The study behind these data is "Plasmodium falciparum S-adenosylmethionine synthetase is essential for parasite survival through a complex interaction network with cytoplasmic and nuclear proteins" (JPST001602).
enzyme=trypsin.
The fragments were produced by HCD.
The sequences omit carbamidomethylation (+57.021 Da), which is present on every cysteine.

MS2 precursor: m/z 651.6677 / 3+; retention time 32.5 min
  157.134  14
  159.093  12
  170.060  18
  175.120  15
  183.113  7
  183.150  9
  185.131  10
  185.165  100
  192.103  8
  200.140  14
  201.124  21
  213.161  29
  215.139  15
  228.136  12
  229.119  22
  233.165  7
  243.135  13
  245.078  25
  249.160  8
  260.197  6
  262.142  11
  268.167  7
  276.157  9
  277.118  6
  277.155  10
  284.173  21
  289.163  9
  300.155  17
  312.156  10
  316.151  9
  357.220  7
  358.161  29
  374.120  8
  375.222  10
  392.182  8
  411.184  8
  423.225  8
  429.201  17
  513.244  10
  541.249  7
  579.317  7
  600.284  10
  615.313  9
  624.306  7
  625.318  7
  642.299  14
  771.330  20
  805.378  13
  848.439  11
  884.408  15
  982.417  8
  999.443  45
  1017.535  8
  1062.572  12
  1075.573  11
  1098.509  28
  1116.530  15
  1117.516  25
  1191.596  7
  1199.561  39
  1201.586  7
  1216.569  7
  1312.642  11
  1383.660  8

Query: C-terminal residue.
K = lysine.

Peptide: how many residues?
It contains 17 residues.

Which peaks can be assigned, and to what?
284.173: y(2) +HK
513.244: y(4) +ND
771.330: y(6) +EE
884.408: y(7) +I
999.443: y(8) +D
1098.509: y(9) +V
1199.561: y(10) +T
600.284: y(10)^2
1312.642: y(11) +L
213.161: b(2) +VI
982.417: y(8)-NH3
541.249: y(9)-NH3^2
185.165: a(2)
300.155: int(DIA)
316.151: int(TVD)
358.161: int(IED)
429.201: int(EDIA)

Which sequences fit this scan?
  VIEDIALTVDIEENDHK (confidence 99%)

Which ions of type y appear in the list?
y2, y4, y6, y7, y8, y9, y10 and y11.

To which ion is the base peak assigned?
The ion a(2) gives the peak at m/z 185.165; it corresponds to the first 2 residues (VI), charge 1+, minus CO.

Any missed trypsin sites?
Missed cleavages: none.

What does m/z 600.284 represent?
The peak at m/z 600.284 is the ion y(10)^2, which here means the last 10 residues (TVDIEENDHK), charge 2+.